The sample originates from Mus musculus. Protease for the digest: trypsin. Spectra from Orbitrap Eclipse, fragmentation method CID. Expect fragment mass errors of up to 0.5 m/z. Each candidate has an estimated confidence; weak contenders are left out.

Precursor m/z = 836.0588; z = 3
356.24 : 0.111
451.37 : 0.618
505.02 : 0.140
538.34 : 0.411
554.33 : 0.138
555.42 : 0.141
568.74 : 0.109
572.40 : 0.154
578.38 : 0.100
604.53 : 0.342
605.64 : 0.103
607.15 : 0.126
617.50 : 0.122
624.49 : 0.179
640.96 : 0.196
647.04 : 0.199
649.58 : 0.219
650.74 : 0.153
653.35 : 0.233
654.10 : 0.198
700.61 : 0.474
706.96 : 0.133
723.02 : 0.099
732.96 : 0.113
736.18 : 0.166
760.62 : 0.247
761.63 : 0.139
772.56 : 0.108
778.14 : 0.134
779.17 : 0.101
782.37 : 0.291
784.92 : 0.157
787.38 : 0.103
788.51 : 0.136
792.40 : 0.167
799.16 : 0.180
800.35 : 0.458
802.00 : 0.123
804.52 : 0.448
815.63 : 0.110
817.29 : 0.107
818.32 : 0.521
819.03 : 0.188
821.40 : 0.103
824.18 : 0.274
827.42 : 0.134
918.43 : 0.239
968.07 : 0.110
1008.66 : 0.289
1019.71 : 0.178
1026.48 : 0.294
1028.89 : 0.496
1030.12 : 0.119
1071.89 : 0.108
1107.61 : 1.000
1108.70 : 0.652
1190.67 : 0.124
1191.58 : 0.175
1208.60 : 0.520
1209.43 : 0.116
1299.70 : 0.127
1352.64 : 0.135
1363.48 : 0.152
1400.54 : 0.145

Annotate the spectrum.
y1 (451.37) | y2 (538.34) | y3 (653.35) | y4 (782.37) | y6 (1026.48) | y10++ (700.61) | b3 (578.38) | b8 (1107.61) | b9 (1208.60) | b9++ (604.53) | b11 (1352.64) | b17++ (1028.89) | y9-H2O++ (640.96) | b5-H2O (818.32) | b10-H2O++ (624.49) | b15-H2O++ (918.43) | b8 13C (1108.70) | b9 13C (1209.43)

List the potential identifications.
  [+304.2071]-SDAEEDGVTGSQDEEDSK[+304.2071] (confidence 99%)

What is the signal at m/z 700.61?
Assignment for m/z 700.61: y10++, i.e. the last 10 residues (TGSQDEEDSK), charge 2+.

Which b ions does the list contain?
b3, b8, b9, b11 and b17.